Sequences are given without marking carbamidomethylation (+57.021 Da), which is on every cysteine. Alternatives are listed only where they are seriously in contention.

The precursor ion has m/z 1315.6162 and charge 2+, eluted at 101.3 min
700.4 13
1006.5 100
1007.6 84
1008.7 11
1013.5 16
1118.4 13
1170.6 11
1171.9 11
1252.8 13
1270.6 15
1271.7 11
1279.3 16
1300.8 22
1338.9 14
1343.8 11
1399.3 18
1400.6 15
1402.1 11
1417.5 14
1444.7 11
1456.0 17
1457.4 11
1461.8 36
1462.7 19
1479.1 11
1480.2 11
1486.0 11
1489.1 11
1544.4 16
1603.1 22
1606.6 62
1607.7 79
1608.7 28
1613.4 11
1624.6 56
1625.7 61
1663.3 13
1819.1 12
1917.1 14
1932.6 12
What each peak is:
* 1006.5 = y9
* 1607.7 = b14-NH3
* 1606.6 = b14-H2O
* 1625.7 = b14 13C
* 1624.6 = b14
* 1461.8 = b13
* 1608.7 = b14-NH3 13C
* 1462.7 = b13 13C
* 1013.5 = b9-NH3
* 1270.6 = y11
* 700.4 = b6
* 1444.7 = b13-NH3
* 1271.7 = y11 13C
Putative IDs:
- [Formyl]-NTEILTGSWSDQTYPEGTQAIYK [35%]
Observed mass: 2629.218 Da

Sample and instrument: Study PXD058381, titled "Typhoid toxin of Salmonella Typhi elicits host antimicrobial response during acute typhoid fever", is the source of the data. Species of origin: Homo sapiens. Sample conditions: material: blood plasma, immunodepleted of 14 abundant proteins. Proteolytic enzyme: trypsin. Mass spectrometer LTQ Orbitrap Elite, fragmentation CID. Fragment m/z values are accurate only to about 0.5.